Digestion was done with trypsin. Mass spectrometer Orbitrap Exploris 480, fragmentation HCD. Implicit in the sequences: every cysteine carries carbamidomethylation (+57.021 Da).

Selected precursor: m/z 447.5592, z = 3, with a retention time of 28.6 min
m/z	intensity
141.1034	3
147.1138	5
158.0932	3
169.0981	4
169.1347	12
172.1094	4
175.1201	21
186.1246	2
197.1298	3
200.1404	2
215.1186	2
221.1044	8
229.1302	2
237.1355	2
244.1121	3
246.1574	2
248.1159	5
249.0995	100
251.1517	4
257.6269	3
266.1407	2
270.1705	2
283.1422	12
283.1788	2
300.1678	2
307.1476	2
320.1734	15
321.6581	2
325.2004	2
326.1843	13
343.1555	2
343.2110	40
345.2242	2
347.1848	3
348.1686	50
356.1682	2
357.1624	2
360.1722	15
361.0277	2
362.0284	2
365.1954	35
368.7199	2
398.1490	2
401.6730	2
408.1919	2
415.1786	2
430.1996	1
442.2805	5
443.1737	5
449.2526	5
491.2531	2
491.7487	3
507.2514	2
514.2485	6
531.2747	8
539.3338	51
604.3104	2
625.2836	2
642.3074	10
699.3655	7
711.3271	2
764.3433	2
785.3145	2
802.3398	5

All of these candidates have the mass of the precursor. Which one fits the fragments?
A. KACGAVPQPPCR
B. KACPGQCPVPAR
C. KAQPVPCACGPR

B
Totals of matched b and y ions: 4 for A, 17 for B and 2 for C.

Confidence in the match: 99%
Fragment matches: 158.0932 -> y1-NH3+, 172.1094 -> y3++, 175.1201 -> y1+, 200.1404 -> b2+, 229.1302 -> y2-NH3+, 246.1574 -> y2+, 257.6269 -> b5++, 270.1705 -> y5++, 283.1422 -> internal PGQ, 321.6581 -> b6++, 325.2004 -> y3-H2O+, 326.1843 -> y3-NH3+, 343.2110 -> y3+, 357.1624 -> internal CPV, 360.1722 -> b3+, 401.6730 -> b7++, 442.2805 -> y4+, 443.1737 -> internal CPGQ, 491.2531 -> y9++, 514.2485 -> b5+, 539.3338 -> y5+, 625.2836 -> b6-NH3+, 642.3074 -> b6+, 699.3655 -> y6+, 785.3145 -> b7-NH3+, 802.3398 -> b7+